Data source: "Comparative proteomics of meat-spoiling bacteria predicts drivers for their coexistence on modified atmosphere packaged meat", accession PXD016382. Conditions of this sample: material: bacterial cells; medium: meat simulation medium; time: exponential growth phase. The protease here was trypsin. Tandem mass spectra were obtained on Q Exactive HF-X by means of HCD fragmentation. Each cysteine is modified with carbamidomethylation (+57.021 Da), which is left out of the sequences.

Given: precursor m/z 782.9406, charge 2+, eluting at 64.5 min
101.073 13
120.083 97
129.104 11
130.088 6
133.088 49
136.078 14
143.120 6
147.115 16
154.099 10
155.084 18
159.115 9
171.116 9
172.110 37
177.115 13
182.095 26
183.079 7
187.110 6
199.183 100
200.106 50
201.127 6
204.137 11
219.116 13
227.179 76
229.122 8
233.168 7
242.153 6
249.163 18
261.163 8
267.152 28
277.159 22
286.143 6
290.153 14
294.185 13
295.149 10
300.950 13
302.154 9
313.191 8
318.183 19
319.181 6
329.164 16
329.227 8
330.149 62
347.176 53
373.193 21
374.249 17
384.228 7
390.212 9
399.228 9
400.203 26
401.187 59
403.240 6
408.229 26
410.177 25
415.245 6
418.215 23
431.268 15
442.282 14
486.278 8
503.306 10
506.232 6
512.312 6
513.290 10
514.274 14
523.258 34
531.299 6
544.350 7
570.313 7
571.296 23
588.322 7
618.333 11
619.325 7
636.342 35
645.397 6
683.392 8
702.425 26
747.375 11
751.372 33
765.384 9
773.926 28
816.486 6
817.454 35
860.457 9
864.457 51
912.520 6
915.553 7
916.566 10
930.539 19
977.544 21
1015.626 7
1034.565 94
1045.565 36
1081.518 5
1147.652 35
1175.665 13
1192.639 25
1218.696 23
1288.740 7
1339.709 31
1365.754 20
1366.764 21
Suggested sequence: QAFALGILDIDNFK
Certainty: 90%
Alternative assignments: none in contention
Intensity explained: 66% | Cleavages seen: 12 of 13 | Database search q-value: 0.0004 | Measured neutral mass: 1563.867 Da | Residues whose order the peaks leave open: Q1-A2
Peak identities: 101.073 = a1, 120.083 = Imm-F, 129.104 = y1-H2O, 130.088 = y1-NH3, 143.120 = LG-CO internal, 147.115 = y1, 171.116 = LG internal, 172.110 = a2, 182.095 = b2-H2O, 183.079 = b2-NH3, 199.183 = IL-CO internal, 200.106 = b2, 201.127 = LD-CO internal, 219.116 = AF internal, 227.179 = IL internal, 229.122 = LD internal, 242.153 = ALG internal, 277.159 = y2-NH3, 290.153 = AFA internal, 294.185 = y2, 319.181 = a3, 329.164 = b3-H2O, 330.149 = b3-NH3, 347.176 = b3, 399.228 = GILD internal, 400.203 = b4-H2O, 401.187 = b4-NH3, 403.240 = AFAL internal, 408.229 = y3, 418.215 = b4, 503.306 = a5, 506.232 = y4-NH3, 513.290 = b5-H2O, 514.274 = b5-NH3, 523.258 = y4, 531.299 = b5, 570.313 = b6-H2O, 571.296 = b6-NH3, 588.322 = b6, 618.333 = y5-H2O, 636.342 = y5, 683.392 = b7-H2O, 751.372 = y6, 773.926 = precursor-H2O++, 864.457 = y7, 977.544 = y8, 1034.565 = y9, 1147.652 = y10, 1218.696 = y11, 1365.754 = y12, 1366.764 = y12 iso1